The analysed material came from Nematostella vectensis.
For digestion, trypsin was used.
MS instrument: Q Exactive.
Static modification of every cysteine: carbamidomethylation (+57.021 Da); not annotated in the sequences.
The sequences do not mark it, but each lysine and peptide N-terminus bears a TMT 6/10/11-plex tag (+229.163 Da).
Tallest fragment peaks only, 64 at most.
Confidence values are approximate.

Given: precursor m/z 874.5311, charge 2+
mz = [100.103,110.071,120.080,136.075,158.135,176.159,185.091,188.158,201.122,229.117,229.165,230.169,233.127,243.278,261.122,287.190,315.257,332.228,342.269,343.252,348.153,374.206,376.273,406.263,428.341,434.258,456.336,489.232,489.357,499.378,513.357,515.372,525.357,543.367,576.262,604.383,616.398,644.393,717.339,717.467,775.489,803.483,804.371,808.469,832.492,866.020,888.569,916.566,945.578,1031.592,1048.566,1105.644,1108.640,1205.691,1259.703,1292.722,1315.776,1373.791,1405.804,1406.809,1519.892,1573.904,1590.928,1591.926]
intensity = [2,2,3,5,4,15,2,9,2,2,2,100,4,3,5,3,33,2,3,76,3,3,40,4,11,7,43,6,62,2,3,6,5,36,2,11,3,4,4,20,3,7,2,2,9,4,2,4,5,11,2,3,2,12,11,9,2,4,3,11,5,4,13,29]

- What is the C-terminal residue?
  The residue is lysine (K).

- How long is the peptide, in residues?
  It has 11 residues.

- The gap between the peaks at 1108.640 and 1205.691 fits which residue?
  The distance between the peaks is 97.051, which fits the residue mass of proline (P), 97.053.

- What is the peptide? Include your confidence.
  LISPYLDLDIK (confidence 99%)

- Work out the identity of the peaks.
  Imm-Y 136.075, SP internal 185.091, IS internal 201.122, LD internal 229.117, tag ion 230.169, PY-28 internal 233.127, PY internal 261.122, a1 315.257, b1 343.252, SPY internal 348.153, PYL internal 374.206, y1 376.273, a2 428.341, b2 456.336, PYLD internal 489.232, y2 489.357, a3 515.372, b3-18 525.357, b3 543.367, y3 604.383, PYLDLD internal 717.339, y4 717.467, a5 775.489, b5 803.483, y5 832.492, p-17^2+ 866.020, a6 888.569, b6 916.566, y6 945.578, b7 1031.592, y7 1108.640, y8 1205.691, b9 1259.703, y9 1292.722, y10 1405.804

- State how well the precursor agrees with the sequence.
  Theory gives m/z 874.5341; the error is then -3.5 ppm.

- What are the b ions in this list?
  b1, b2, b3, b5, b6, b7 and b9.